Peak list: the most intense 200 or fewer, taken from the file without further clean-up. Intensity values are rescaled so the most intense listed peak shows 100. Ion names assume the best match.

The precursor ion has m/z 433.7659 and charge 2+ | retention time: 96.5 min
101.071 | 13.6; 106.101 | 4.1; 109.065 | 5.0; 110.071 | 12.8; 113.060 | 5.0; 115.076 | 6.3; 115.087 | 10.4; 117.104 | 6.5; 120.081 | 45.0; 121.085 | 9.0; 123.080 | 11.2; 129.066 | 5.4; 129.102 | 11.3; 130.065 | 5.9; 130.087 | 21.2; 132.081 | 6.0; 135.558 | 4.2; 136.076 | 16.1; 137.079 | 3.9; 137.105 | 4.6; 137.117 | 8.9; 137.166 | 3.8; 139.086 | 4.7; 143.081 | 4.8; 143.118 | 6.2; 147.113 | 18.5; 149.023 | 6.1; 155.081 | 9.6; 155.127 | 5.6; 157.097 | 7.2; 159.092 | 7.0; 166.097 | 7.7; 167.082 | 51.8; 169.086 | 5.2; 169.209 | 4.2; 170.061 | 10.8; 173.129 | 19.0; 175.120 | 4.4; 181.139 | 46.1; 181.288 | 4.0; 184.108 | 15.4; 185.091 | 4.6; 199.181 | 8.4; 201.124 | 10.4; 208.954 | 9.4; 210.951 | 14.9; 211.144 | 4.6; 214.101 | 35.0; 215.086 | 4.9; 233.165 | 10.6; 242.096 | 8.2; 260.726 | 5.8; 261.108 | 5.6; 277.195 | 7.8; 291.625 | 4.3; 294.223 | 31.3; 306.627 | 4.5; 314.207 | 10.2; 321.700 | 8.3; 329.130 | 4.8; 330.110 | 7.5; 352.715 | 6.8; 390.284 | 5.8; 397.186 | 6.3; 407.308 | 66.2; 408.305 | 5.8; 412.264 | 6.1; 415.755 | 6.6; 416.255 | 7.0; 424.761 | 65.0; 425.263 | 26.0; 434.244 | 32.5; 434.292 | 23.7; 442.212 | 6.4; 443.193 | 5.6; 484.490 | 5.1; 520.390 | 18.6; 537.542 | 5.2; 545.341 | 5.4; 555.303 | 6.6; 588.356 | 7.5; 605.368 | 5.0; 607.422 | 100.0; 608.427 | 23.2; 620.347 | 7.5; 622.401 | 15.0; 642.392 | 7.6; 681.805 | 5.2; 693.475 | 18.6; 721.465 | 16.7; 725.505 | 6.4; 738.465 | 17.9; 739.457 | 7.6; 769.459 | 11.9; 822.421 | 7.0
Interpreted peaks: y1 +R(+6.02) 181.139, y2 +L 294.223, y3 +L 407.308, y4 +L 520.390, y5 +S 607.422, y6 +M 738.465, y2-NH3 277.195, y3-NH3 390.284, b2-H2O 242.096, b3-H2O 329.130, b3-NH3 330.110, b4-H2O 442.212, b4-NH3 443.193, a1 101.071, parent-H2O++ 424.761, internal-SLL 314.207, parent-H2O++ M+1 425.263, y5 M+1 608.427
Best hit: QMSLLLR(+6.02)
Posterior probability: 0.99
Mods: a heavy SILAC label on R7 | Monoisotopic mass: 865.5151 Da | Precursor mass error: +2.5 ppm | Explained intensity: 38% | Cleavages seen: 6 of 6 | Species: Homo sapiens

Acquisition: The sample comes from Homo sapiens. Experimental condition: strain: MKN-45; material: cells; health: stomach cancer; fraction: fraction 7. Protease: trypsin. The measurements used Q Exactive as the mass spectrometer and HCD for fragmentation.